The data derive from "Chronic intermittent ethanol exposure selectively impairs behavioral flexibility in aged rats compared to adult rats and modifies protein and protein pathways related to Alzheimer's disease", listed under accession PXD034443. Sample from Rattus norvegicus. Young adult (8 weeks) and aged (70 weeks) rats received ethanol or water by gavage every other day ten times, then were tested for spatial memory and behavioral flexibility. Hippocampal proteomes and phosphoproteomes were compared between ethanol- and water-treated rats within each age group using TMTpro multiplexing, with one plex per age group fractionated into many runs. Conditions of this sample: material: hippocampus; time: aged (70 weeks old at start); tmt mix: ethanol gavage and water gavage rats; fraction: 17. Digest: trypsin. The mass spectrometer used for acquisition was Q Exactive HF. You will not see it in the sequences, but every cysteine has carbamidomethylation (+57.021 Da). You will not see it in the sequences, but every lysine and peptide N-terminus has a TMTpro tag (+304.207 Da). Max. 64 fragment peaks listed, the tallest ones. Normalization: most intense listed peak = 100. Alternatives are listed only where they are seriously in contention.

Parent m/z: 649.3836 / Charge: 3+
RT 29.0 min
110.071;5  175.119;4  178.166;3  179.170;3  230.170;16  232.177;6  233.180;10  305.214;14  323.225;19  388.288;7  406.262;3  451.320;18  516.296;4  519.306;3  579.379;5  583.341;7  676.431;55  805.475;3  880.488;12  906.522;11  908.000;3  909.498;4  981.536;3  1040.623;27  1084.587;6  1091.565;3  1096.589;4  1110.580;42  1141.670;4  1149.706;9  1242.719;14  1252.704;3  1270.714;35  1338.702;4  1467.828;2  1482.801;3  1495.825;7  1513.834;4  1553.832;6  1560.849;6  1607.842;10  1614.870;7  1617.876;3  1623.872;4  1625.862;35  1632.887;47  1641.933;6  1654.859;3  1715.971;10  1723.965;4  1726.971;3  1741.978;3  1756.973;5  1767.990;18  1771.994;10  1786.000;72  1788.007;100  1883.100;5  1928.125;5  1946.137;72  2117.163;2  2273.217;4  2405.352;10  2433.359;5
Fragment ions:
y1	451.320
y2	579.379
y3	676.431
y4	805.475
y5	906.522
b1	406.262
b4	1040.623
b5	1141.670
b6	1270.714
b8	1495.825
b6-18	1252.704
a6	1242.719
a8	1467.828
precursor	1946.137
intact tag	305.214
ID: TKSDTEPQK
Confidence: 99%
PTMs: only the fixed ones
Chemical formula: C66[13C]21H147N15[15N]6O27
Calculated mass: 1945.1302 Da
Mass error: -0.6 ppm
Explained intensity: 33%
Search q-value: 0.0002
Observed mass: 1945.129 Da
Stretches of unproven order: K2-D4